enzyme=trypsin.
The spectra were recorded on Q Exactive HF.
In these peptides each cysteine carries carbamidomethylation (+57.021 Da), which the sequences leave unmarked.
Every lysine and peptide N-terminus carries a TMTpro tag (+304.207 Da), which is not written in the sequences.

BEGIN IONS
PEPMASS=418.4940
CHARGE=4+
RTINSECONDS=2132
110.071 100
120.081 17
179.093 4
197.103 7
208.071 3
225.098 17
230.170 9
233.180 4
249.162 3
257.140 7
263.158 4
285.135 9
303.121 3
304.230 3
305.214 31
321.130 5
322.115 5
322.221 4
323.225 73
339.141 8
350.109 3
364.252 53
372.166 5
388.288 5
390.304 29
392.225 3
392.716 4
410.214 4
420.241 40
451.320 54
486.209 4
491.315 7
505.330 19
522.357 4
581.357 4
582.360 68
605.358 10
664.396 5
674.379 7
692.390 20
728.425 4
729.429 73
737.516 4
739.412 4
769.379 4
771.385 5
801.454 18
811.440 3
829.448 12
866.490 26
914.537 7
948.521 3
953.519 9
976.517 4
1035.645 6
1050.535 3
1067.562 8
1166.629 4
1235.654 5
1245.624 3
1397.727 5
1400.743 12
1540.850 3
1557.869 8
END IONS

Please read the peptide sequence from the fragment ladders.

At charge 4+, a precursor m/z of 418.4940 gives a neutral mass of 1669.947 Da.

Here is the y series, read from the C-terminus and starting from water plus a proton (19.018):
y1 451.320: +432.302 = K(+304.21)
y2 582.360: +131.040 = M
y3 729.429: +147.069 = F
y4 866.490: +137.061 = H
y5 953.519: +87.029 = S
y6 1067.562: +114.043 = N
y7 1166.629: +99.067 = V
From the final y ion to the whole peptide (MH+): 504.33 = tentatively L/I + S, or T + V, after taking off the terminal +304.21, order unknown

These steps get as far as (504.33 Da)VNSHFMK, leaving the gaps open.

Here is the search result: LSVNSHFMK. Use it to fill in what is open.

504.33 = [+304.2071]-LS (calculated 504.323)
Calculated mass 1669.947 Da; observed 1669.947 Da.

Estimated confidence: very high
What each peak is: immonium H 110.071 | immonium F 120.081 | internal SH-28 197.103 | internal SH 225.098 | internal HF-28 257.140 | internal HF 285.135 | intact tag 305.214 | internal NSH-18 321.130 | internal NSH 339.141 | internal SHF 372.166 | a1 390.304 | y1 451.320 | internal NSHF 486.209 | b2 505.330 | y2 582.360 | y3 729.429 | y4 866.490 | y5 953.519 | y6-17 1050.535 | y6 1067.562 | y7 1166.629 | y8-18 1235.654